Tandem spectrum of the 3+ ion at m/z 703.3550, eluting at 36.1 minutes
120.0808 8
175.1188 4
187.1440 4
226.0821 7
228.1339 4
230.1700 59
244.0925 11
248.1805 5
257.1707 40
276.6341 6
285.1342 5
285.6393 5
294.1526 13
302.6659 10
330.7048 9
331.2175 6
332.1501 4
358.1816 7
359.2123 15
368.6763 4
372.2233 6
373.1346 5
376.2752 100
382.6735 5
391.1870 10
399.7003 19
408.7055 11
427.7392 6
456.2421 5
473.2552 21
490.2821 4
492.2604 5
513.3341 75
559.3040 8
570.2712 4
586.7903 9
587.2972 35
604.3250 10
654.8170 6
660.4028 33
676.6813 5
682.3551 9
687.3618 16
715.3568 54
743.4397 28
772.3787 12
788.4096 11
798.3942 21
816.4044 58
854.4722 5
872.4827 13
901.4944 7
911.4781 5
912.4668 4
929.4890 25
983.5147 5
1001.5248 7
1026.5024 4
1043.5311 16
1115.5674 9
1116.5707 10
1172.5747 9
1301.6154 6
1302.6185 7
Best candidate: (tmt)-ENNQTLNEEM(ox)FHK(tmt) (confidence 0.99)
Elemental formula: C84[13C]8H144N22[15N]2O30S
Mass error: +1.0 ppm
Bond coverage: 12 of 12
Protein: Unc-112-related protein (Fit1, Q9VZI3)
Residues: 690-702
Measured neutral mass: 2107.043 Da
Peak identities: y1 = 376.2752 | y2 = 513.3341 | y2(2+) = 257.1707 | y3 = 660.4028 | y3(2+) = 330.7048 | b1 = 359.2123 | b2 = 473.2552 | b3 = 587.2972 | b4 = 715.3568 | b5 = 816.4044 | b6 = 929.4890 | b7 = 1043.5311 | b8 = 1172.5747 | b9 = 1301.6154 | y4-64 = 743.4397 | y5-64 = 872.4827 | y6-64 = 1001.5248 | y7-64 = 1115.5674 | b3-17 = 570.2712 | b5-18 = 798.3942 | b6-18 = 911.4781 | b6-17 = 912.4668 | b7-17 = 1026.5024 | a1 = 331.2175 | a3 = 559.3040 | a4 = 687.3618 | a5 = 788.4096 | a6 = 901.4944 | internal NE-18 = 226.0821 | internal LN = 228.1339 | internal NE = 244.0925 | internal FH = 285.1342 | internal NEE = 373.1346 | immonium F = 120.0808 | cleaved tag = 230.1700 | y7-64 M+1 = 1116.5707 | b9 M+1 = 1302.6185

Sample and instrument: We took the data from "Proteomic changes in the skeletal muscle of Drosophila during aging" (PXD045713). organism=Drosophila melanogaster. The sample: run type: fraction series; strain: w1118; material: thorax (skeletal muscle), male; mixed conditions: age 1 week and 8 weeks; fraction: 8. The peptides result from digestion with trypsin. Recorded with HCD fragmentation (instrument: Orbitrap Fusion).